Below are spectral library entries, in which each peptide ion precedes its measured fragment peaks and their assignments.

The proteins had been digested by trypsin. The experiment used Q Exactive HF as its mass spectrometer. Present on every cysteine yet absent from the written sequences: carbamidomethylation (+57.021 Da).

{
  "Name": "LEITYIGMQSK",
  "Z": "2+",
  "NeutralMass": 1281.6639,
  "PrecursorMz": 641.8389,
  "peakList": {"101.071": [143, "imm. Q"], "102.055": [116, "imm. E"], "104.053": [143, "imm. M"], "110.072": 153, "120.081": 537, "129.102": [451, "y1-H2O"], "130.086": [122, "y1-NH3"], "136.076": [805, "imm. Y"], "143.082": 119, "147.113": [238, "y1"], "157.134": 94, "159.092": 94, "171.149": 92, "175.119": 193, "187.144": 138, "197.128": 139, "201.123": 92, "212.103": 177, "215.139": [876, "a2"], "216.098": [103, "int. QS"], "232.140": 163, "234.145": [136, "y2"], "237.123": [94, "int. TY-CO"], "243.134": [1000, "b2"], "249.158": 91, "265.117": [97, "int. TY"], "283.144": 217, "344.193": [96, "y3-H2O"], "345.177": [104, "y3-NH3"], "362.206": [117, "y3"], "550.265": [444, "y5"], "663.350": [242, "y6"], "664.344": 196, "826.412": [164, "y7"], "827.407": 181, "848.428": 90, "927.462": [236, "y8"], "941.452": 107, "971.518": 102, "1040.551": [112, "y9"]}
}
Assignment confidence: 0.99

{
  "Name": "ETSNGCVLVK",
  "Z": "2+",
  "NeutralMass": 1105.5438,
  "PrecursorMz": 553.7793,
  "peakList": {"84.045": [139, "imm. E-H2O"], "84.081": [451, "imm. K-NH3"], "86.097": [1000, "imm. L/I"], "87.056": [99, "imm. N"], "101.071": 95, "102.056": [158, "a1"], "110.072": 129, "129.102": [586, "y1-H2O"], "130.086": [457, "y1-NH3"], "136.076": 656, "140.070": 325, "147.113": [717, "y1"], "158.081": 90, "173.128": 204, "175.118": 74, "185.092": 297, "195.077": 100, "201.123": 194, "202.082": [100, "int. SN"], "203.104": [132, "a2"], "213.087": [185, "b2-H2O"], "217.082": 72, "235.144": 542, "240.133": 77, "246.181": [250, "y2"], "258.141": 102, "263.138": 225, "317.127": [91, "int. GCV"], "318.176": 82, "359.266": [146, "y3"], "433.203": 72, "458.331": [85, "y4"], "471.186": [109, "b5-H2O"], "512.247": 115, "530.256": 417, "675.385": [213, "y6"], "789.420": [83, "y7"], "864.409": 78, "876.466": [133, "y8"], "905.435": 75}
}
Assignment confidence: 0.99

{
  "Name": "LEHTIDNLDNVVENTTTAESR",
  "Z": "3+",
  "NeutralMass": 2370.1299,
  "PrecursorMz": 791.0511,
  "peakList": {"175.119": [114, "y1"], "186.124": 84, "201.123": [119, "int. ID-CO"], "229.117": [132, "int. ID"], "230.077": [176, "int. DN"], "262.151": [397, "y2"], "343.161": [129, "int. IDN"], "380.192": [134, "b3"], "391.193": [104, "y3"], "454.745": 94, "462.230": [165, "y4"], "481.240": [193, "b4"], "526.256": [149, "b9(2+)"], "563.278": [335, "y5"], "574.764": [91, "b10-NH3(2+)"], "576.315": [127, "b5-H2O"], "583.277": [116, "b10(2+)"], "594.325": [125, "b5"], "632.810": [127, "b11(2+)"], "664.324": [490, "y6"], "709.351": [200, "b6"], "765.372": [277, "y7"], "805.378": [68, "b7-H2O"], "806.370": [94, "b7-NH3"], "823.393": [364, "b7"], "861.405": [96, "y8-H2O"], "862.392": [184, "y8-NH3"], "879.414": [697, "y8"], "936.475": [202, "b8"], "990.446": [254, "y9-H2O"], "991.436": [311, "y9-NH3"], "1008.457": [1000, "y9"], "1034.480": [75, "b9-NH3"], "1051.503": [276, "b9"], "1089.515": [100, "y10-H2O"], "1090.505": [185, "y10-NH3"], "1107.525": [815, "y10"], "1148.527": [108, "b10-NH3"], "1165.548": [430, "b10"], "1264.615": [193, "b11"]}
}
Assignment confidence: 0.99

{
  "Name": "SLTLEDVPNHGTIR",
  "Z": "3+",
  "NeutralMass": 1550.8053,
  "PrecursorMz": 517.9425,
  "peakList": {"110.072": [66, "imm. H"], "129.102": 62, "130.086": 184, "136.076": 63, "147.113": 78, "157.097": 105, "173.128": [1000, "a2"], "175.105": 126, "185.092": 64, "187.108": 74, "187.144": [488, "int. LT-CO"], "197.128": [68, "int. VP"], "201.123": [348, "b2"], "203.103": 79, "215.139": [261, "int. LT"], "243.133": [61, "int. LE"], "245.076": [129, "int. ED"], "284.160": [119, "b3-H2O"], "292.168": [81, "y5(2+)"], "302.171": [64, "b3"], "358.160": [127, "int. LED"], "389.203": [111, "y7-NH3(2+)"], "397.717": [295, "y7(2+)"], "416.750": 152, "446.272": [135, "y4"], "447.251": [99, "y8(2+)"], "459.206": [73, "int. TLED"], "549.339": 63, "569.292": 66, "583.330": [117, "y5"], "648.407": 62, "692.403": 61, "697.375": [82, "y6"], "735.439": 157, "777.402": [79, "y7-NH3"], "794.425": [711, "y7"], "832.492": 133, "893.495": [83, "y8"], "1008.517": [84, "y9"], "1137.562": [83, "y10"]}
}
Assignment confidence: 0.99